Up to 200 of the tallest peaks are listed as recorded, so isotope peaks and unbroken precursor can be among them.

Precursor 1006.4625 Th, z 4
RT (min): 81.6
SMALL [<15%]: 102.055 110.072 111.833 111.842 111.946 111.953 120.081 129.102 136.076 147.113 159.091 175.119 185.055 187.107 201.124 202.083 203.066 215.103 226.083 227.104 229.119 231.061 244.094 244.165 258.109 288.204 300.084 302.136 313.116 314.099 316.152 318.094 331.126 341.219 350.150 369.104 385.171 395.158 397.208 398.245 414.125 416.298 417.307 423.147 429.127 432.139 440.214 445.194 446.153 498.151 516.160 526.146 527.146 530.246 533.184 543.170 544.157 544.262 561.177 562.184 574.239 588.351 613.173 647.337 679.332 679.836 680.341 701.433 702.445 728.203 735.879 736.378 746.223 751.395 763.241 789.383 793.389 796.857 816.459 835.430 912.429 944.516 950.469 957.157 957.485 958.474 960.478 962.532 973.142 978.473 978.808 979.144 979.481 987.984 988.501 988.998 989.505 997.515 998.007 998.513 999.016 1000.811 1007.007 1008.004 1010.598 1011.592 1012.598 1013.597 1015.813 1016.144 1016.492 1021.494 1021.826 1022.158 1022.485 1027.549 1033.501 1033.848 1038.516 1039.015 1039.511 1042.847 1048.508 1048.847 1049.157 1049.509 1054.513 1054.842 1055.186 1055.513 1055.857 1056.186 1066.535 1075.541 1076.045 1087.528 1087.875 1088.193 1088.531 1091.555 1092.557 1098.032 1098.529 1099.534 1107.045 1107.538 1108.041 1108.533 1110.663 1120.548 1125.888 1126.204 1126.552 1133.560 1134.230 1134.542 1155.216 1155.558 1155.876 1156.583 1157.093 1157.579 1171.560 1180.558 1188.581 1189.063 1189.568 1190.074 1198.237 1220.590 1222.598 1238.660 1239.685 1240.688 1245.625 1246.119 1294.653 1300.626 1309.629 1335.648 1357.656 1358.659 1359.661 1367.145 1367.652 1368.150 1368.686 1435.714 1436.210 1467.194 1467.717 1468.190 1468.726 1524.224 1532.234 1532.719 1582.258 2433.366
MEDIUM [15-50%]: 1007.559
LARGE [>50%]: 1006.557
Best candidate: DDSNESDVVESLDEIYHTGTFAQIHEM(+15.99)QDLGDKLR (confidence 99%)
Modifications: oxidation on M27 | Formula: C169H260N46O66S | Share of listed intensity explained: 27% | Bonds covered: 27 of 34 | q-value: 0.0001 | Order taken from the database: S11-L12, E14-I15, G19-F21, A22-Q23, G31-D32
Ion assignments:
- b2+, 231.061
- y6+, 701.433
- y3+, 416.298
- b5+, 561.177
- y27+++, 1054.513
- y1+, 175.119
- y27+++ iso1, 1054.842
- y19++ iso1, 1107.538
- y26+++ iso2, 1022.158
- y20-CH4SO++, 1156.583
- y25+++ iso1, 978.808
- y20++, 1188.581
- y26+++ iso1, 1021.826
- y18++ iso1, 1039.015
- y26+++ iso3, 1022.485
- a2+, 203.066
- y20-CH4SO++ iso1, 1157.093
- imm Y, 136.076
- y19++ iso2, 1108.041
- b4-H2O+, 414.125
- y11++, 679.332
- y17++, 987.984
- y25+++, 978.473
- int(SDV), 302.136
- y18++ iso2, 1039.511
- y19-NH3++, 1098.529
- b5-NH3+, 544.157
- y26+++, 1021.494
- y18++, 1038.516
- y10+, 1220.590
- y11+, 1357.656
- b3-H2O+, 300.084
- y19++, 1107.045
- y14++, 835.430
- imm H, 110.072
- int(ESLD), 445.194
- imm F, 120.081
- int(SNE), 331.126
- y2+, 288.204
- y22++, 1309.629
- y25+++ iso2, 979.144
- y25+++ iso3, 979.481
- b4+, 432.139
- y25++, 1467.194
- y11+ iso1, 1358.659
- y16-H2O++, 950.469
- b5-H2O+, 543.170
- y29+++, 1125.888
- b3+, 318.094
- y11++ iso1, 679.836
- y23++ iso1, 1367.652
- y11-CH4SO++, 647.337
- y5+, 588.351
- y23++ iso2, 1368.150
- b7-NH3+, 746.223
- imm E, 102.055
- y19++ iso3, 1108.533
- int(DSNE), 446.153
- int(VES), 316.152
- y8+, 944.516
- y11+ iso2, 1359.661
- a5+, 533.184
- y9+, 1091.555
- y9+ iso1, 1092.557
- b7+, 763.241
- y11++ iso2, 680.341
- b5+ iso1, 562.184
- y12++ iso1, 736.378
- y22-H2O++, 1300.626
- y9-CH4SO+, 1027.549
- y23++, 1367.145
- y19-H2O++, 1098.032
- int(SNE-H2O), 313.116
- y7+, 816.459
- y28+++, 1087.528
- y12++, 735.879

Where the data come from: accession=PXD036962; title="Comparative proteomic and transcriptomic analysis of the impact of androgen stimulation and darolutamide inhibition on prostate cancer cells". This one is from Homo sapiens. Recorded for this sample: strain: VCaP; material: prostate cancer cell line. Digestion of the proteins employed trypsin. Which instrument and fragmentation? Q Exactive Plus and HCD.